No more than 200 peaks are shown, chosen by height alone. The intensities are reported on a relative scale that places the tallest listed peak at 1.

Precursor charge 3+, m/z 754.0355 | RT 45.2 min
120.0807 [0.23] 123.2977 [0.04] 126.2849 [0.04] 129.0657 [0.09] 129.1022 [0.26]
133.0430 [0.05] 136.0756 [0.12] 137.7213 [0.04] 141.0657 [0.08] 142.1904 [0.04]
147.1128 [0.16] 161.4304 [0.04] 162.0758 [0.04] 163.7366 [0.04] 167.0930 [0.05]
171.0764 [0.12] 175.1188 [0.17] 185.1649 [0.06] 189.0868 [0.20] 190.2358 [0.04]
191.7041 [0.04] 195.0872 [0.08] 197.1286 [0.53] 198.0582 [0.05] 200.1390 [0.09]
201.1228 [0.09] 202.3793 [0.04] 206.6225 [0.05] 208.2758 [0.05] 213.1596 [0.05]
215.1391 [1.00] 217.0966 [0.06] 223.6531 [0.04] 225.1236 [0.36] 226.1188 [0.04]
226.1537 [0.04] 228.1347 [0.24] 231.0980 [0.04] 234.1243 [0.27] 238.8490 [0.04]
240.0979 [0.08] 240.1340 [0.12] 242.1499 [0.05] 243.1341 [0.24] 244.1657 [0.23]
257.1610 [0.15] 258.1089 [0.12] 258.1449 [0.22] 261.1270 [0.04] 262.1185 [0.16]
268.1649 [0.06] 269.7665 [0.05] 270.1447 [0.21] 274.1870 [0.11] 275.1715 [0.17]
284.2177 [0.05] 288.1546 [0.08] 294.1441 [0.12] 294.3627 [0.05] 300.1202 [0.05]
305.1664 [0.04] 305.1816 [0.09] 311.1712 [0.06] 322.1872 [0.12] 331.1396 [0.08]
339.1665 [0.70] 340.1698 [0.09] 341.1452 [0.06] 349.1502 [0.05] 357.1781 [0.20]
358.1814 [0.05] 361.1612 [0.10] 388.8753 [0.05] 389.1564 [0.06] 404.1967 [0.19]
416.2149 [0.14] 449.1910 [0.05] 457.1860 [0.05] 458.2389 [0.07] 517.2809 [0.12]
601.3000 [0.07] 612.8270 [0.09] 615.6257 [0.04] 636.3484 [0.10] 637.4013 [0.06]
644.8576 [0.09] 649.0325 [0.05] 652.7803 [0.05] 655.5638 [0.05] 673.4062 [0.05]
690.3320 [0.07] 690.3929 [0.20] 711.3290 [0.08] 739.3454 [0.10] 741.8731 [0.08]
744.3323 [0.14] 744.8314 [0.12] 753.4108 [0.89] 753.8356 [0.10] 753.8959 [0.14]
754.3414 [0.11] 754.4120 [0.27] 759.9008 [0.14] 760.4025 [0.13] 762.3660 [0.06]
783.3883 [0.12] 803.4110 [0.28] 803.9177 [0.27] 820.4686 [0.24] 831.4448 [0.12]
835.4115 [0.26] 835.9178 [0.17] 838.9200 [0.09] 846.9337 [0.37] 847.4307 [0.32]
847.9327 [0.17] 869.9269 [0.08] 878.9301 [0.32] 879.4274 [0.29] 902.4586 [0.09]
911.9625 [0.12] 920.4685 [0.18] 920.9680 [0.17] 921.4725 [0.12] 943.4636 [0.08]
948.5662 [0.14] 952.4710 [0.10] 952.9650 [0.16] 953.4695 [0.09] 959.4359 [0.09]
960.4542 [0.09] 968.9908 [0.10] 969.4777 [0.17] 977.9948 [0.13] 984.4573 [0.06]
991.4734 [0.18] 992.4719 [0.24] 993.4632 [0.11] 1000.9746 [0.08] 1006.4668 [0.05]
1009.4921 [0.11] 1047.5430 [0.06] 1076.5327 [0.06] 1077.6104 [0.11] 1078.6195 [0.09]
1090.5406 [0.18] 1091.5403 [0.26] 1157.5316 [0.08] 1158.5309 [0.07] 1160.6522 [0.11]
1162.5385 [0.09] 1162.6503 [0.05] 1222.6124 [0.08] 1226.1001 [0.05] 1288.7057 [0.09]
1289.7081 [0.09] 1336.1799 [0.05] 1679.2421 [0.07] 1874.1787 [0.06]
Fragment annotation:
m/z 147.1128: y1 +K
m/z 275.1715: y2 +Q
m/z 673.4062: y5 +RLE
m/z 820.4686: y6 +F
m/z 948.5662: y7 +K
m/z 1077.6104: y8 +E
m/z 612.8270: y9(2+) +M[+15.9949]
m/z 835.4115: y13(2+)
m/z 878.9301: y14(2+) +S
m/z 952.4710: y15(2+) +F
m/z 1009.4921: y16(2+) +N
m/z 243.1341: b2 +EL
m/z 357.1781: b3 +N
m/z 993.4632: b16(2+)
m/z 129.1022: y1-H2O
m/z 257.1610: y2-H2O
m/z 258.1449: y2-NH3
m/z 1288.7057: y10-CH4SO
m/z 783.3883: y12-NH3(2+)
m/z 803.4110: y13-CH4SO(2+)
m/z 846.9337: y14-CH4SO(2+)
m/z 869.9269: y14-H2O(2+)
m/z 920.4685: y15-CH4SO(2+)
m/z 943.4636: y15-H2O(2+)
m/z 1000.9746: y16-NH3(2+)
m/z 225.1236: b2-H2O
m/z 339.1665: b3-H2O
m/z 984.4573: b16-H2O(2+)
m/z 215.1391: a2
m/z 331.1396: int(NFS-H2O)
m/z 349.1502: int(NFS)
m/z 120.0807: immonium F
m/z 340.1698: b3-H2O M+1
m/z 358.1814: b3 M+1
m/z 803.9177: y13-CH4SO(2+) M+1
m/z 835.9178: y13(2+) M+1
m/z 847.4307: y14-CH4SO(2+) M+1
m/z 847.9327: y14-CH4SO(2+) M+2
m/z 879.4274: y14(2+) M+1
m/z 920.9680: y15-CH4SO(2+) M+1
m/z 921.4725: y15-CH4SO(2+) M+2
m/z 952.9650: y15(2+) M+1
m/z 953.4695: y15(2+) M+2
m/z 1078.6195: y8 M+1
m/z 1289.7081: y10-CH4SO M+1
Shortlist:
1. ELNFSSTEQM[+15.9949]EKFRLEQK (almost certain)
Modifications: oxidation on M10; Elemental formula: C97H154N26O34S; Theoretical neutral mass: 2259.0841 Da; Mass error: +0.2 ppm; Matched intensity: 43%; Backbone bonds with an ion: 11 of 17; Protein match: Retinal rod rhodopsin-sensitive cGMP 3',5'-cyclic phosphodiesterase subunit delta (PDE6D, O43924); Precursor neutral mass: 2259.085 Da

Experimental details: The sample derives from Homo sapiens. Recorded for this sample: clinical group: histologically normal; time: fetal; material: ovary; extract: basic reversed-phase peptide fractionation; method: basic reversed-phase fractionation, LTQ Orbitrap Elite; fraction: 12. The protein sample was treated with trypsin for digestion. Note that fragmentation was by HCD.